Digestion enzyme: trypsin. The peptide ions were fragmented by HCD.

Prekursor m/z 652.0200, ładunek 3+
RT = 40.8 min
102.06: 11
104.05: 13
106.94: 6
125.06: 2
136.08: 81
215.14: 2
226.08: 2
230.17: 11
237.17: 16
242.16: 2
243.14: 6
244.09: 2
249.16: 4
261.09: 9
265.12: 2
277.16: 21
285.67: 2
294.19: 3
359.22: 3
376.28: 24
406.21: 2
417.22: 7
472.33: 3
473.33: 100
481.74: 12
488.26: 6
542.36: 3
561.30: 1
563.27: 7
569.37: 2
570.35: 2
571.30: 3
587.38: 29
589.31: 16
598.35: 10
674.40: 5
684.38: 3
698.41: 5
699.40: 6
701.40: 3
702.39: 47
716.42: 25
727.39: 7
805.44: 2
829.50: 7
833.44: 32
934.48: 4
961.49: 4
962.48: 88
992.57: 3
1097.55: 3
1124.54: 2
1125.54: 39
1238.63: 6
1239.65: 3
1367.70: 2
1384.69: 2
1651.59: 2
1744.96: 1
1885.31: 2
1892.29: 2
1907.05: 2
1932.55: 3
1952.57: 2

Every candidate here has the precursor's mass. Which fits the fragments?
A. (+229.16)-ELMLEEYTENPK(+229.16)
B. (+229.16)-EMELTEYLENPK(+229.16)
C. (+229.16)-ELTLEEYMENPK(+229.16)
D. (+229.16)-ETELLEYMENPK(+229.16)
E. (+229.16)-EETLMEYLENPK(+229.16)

E, peptide (+229.16)-EETLMEYLENPK(+229.16). Count the b and y ions that match: 8 for A, 14 for B, 8 for C, 10 for D and 16 for E.

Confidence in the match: 99%
Peak identities:
376.28 → y(1)+
473.33 → y(2)+
237.17 → y(2)++
587.38 → y(3)+
294.19 → y(3)++
716.42 → y(4)+
829.50 → y(5)+
992.57 → y(6)+
359.22 → b(1)+
488.26 → b(2)+
589.31 → b(3)+
702.39 → b(4)+
833.44 → b(5)+
962.48 → b(6)+
1125.54 → b(7)+
1238.63 → b(8)+
569.37 → y(3)-H2O+
570.35 → y(3)-NH3+
698.41 → y(4)-H2O+
699.40 → y(4)-NH3+
571.30 → b(3)-H2O+
684.38 → b(4)-H2O+
674.40 → a(4)+
805.44 → a(5)+
934.48 → a(6)+
1097.55 → a(7)+
215.14 → int. TL
226.08 → int. EN-H2O
243.14 → int. LE
244.09 → int. EN
261.09 → int. ME
102.06 → E immonium
104.05 → M immonium
136.08 → Y immonium
230.17 → whole tag